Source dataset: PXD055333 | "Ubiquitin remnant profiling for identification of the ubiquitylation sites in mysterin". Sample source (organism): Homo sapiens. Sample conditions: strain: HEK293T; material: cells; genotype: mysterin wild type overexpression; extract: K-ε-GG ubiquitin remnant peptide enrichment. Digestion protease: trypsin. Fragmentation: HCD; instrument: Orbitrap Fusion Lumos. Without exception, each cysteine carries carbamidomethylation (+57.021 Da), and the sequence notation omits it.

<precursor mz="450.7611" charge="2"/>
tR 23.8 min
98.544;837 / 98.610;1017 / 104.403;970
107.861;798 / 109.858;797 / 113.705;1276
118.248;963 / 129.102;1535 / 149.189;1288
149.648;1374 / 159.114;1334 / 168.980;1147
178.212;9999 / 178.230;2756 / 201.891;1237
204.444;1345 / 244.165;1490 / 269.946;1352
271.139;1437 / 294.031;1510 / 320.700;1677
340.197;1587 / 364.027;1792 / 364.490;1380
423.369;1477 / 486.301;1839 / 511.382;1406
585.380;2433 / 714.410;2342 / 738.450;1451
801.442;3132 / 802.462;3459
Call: VSEVK[+114.0429]PK [98%]
Modified residues: a diglycine remnant of ubiquitin on K5
Calculated monoisotopic mass: 899.5076 Da
Matched intensity: 20%
Bond coverage: 4 of 6
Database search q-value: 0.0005
Source protein: DNA replication licensing factor MCM7 (MCM7, P33993)
Order not shown by the fragments: E3-V4, P6-K7
Fragment annotation:
| m/z | ion |
|---|---|
| 244.165 | y2 |
| 486.301 | y3 |
| 714.410 | y5 |
| 801.442 | y6 |
| 129.102 | y1-H2O |
| 159.114 | a2 |